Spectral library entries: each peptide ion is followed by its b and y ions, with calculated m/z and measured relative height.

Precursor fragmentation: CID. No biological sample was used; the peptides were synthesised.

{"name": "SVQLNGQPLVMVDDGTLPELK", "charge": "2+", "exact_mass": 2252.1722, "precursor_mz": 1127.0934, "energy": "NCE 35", "x": [428.250,486.292,542.293,599.315,700.424,715.384,727.373,757.445,763.910,824.426,856.450,872.472,913.472,937.510,970.014,987.499,1034.043,1036.579,1083.577,1086.568,1167.619,1217.608,1266.688,1316.677,1381.714,1429.761,1496.741,1526.813,1553.763,1654.811,1711.894,1767.895,1825.936,1993.990], "i": [1.0,26.0,5.0,5.0,2.0,2.0,11.0,8.0,2.0,6.0,1.0,8.0,9.0,6.0,10.0,23.0,10.0,19.0,13.0,18.0,7.0,54.0,12.0,12.0,5.0,3.0,5.0,100.0,1.0,7.0,12.0,15.0,5.0,2.0], "ann": ["b4+","y4+","b5+","b6+","y6+","y13++","b7+","y7+","y14++","b8+","y16++","y8+","y17++","b9+","y18++","y9+","y19++","b10+","y20++","y10+","b11+","y11+","b12+","y12+","b13+","y13+","b14+","y14+","b15+","b16+","y16+","b17+","y17+","b19+"]}

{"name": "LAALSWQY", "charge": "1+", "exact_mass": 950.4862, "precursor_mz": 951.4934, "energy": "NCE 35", "x": [310.140,369.250,456.282,496.219,583.251,642.361,770.420,838.409], "i": [4.0,8.0,5.0,12.0,12.0,39.0,100.0,2.0], "ann": ["y2+","b4+","b5+","y3+","y4+","b6+","b7+","y7+"]}

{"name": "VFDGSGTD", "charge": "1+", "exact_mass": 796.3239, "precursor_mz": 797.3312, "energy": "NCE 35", "x": [292.114,362.171,379.146,419.193,436.167,506.225,551.194,563.246,664.294,698.263], "i": [4.3,7.2,4.3,11.6,23.2,37.7,91.3,34.8,100.0,17.4], "ann": ["y3+","b3+","y4+","b4+","y5+","b5+","y6+","b6+","b7+","y7+"]}

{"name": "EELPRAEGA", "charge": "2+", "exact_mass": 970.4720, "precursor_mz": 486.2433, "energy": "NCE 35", "x": [147.076,259.092,276.119,300.659,313.169,347.156,348.687,357.201,372.177,413.209,421.722,441.719,469.229,503.257,600.310,625.330,696.367,713.394,825.410,882.432], "i": [6.1,11.0,2.4,26.8,3.7,7.3,1.2,26.8,11.0,7.3,19.5,64.6,21.9,9.8,100.0,2.4,2.4,11.0,6.1,2.4], "ann": ["y2+","b2+","y3+","y6++","b5++","y4+","b6++","y7++","b3+","b7++","y8++","b8++","b4+","y5+","y6+","b5+","b6+","y7+","b7+","b8+"]}